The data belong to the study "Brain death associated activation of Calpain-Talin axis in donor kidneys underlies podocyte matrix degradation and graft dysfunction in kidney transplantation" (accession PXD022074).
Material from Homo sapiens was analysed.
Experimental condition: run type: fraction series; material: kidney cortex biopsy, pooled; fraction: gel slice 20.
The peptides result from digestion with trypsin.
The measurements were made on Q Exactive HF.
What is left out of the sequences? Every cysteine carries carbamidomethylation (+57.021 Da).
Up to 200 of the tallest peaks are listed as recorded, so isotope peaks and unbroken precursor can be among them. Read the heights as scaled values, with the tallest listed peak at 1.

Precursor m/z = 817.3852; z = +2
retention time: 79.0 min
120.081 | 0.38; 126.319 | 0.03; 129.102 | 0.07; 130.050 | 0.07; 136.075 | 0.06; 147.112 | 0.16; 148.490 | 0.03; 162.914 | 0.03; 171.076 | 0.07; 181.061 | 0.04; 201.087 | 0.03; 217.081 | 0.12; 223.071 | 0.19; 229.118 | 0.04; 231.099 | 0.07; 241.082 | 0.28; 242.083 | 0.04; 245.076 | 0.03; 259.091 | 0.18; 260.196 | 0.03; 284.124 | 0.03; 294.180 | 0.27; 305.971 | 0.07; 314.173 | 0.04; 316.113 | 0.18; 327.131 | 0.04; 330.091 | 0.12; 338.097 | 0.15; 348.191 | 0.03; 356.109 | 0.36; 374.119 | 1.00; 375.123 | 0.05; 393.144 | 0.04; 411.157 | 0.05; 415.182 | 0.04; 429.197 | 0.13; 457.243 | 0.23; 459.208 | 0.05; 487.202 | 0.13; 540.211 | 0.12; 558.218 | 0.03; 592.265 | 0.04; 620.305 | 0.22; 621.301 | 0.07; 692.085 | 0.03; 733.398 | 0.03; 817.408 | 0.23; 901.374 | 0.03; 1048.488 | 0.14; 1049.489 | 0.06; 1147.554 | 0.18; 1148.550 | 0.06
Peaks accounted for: y1 +K = 147.112, y2 +F = 294.180, y3 +Y = 457.243, y4 +Y = 620.305, y8 = 1048.488, y9 +V = 1147.554, b2 +(ac)-DT = 259.091, b3 +D = 374.119, b4 +I = 487.202, b8 = 901.374, y1-H2O = 129.102, b2-H2O = 241.082, b3-H2O = 356.109, a1 = 130.050, a2 = 231.099, a4 = 459.208, int EA = 201.087, int TD = 217.081, int DI = 229.118, int DE = 245.076, int DEA = 316.113, int YY = 327.131, int AIY = 348.191, int VDEA = 415.182, int DEAI = 429.197, Imm-F = 120.081, Imm-Y = 136.075, b2-H2O isotope = 242.083, b3 isotope = 375.123, y8 isotope = 1049.489, y9 isotope = 1148.550
Best hit: (ac)-DTDIVDEAIYYFK
Confidence in the match: probable
Other candidates: none
Mass error: -0.0 ppm | Explained intensity: 76% | Bond coverage: 9 of 12 | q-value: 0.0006 | Taxon: Homo sapiens | Residues whose order the peaks leave open: D1-T2, D6-A8